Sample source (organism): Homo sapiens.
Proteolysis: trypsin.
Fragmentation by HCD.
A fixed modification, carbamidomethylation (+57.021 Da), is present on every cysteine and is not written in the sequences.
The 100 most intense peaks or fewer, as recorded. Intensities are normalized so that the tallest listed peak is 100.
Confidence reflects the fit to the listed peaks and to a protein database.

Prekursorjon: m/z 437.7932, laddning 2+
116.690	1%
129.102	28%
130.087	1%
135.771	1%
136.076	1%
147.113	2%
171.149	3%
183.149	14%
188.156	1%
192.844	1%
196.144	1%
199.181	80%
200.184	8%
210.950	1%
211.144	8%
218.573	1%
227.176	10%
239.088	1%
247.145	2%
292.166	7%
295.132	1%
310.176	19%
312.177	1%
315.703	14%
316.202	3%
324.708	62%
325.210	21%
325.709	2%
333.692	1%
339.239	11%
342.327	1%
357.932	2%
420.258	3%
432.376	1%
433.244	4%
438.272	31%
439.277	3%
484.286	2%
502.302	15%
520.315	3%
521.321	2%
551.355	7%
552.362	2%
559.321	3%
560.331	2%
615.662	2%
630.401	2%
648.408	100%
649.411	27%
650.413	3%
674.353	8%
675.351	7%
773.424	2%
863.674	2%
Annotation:
y1 +K 147.113
y2 +Y 310.176
y4 +IK 551.355
y5 +P 648.408
y5++ 324.708
b2 +LI 227.176
y1-H2O 129.102
y1-NH3 130.087
y2-H2O 292.166
y3-H2O 420.258
a2 199.181
internal IP-CO 183.149
internal IP 211.144
internal PIK 339.239
internal PIKY 502.302
imm Y 136.076
a2 13C 200.184
y5++ 13C 325.210
y5++ 13C2 325.709
y4 13C 552.362
y5 13C 649.411
y5 13C2 650.413
Likeliest peptide: LIPIKYK
Conf.: high
Other candidates: -
Theoretical neutral mass: 873.5688 Da
Error: +3.5 ppm
Backbone bonds with an ion: 4 of 6
From protein: Myeloid differentiation primary response protein MyD88 (MYD88, Q99836)
Position in protein: 252-258
Protein's organism: Homo sapiens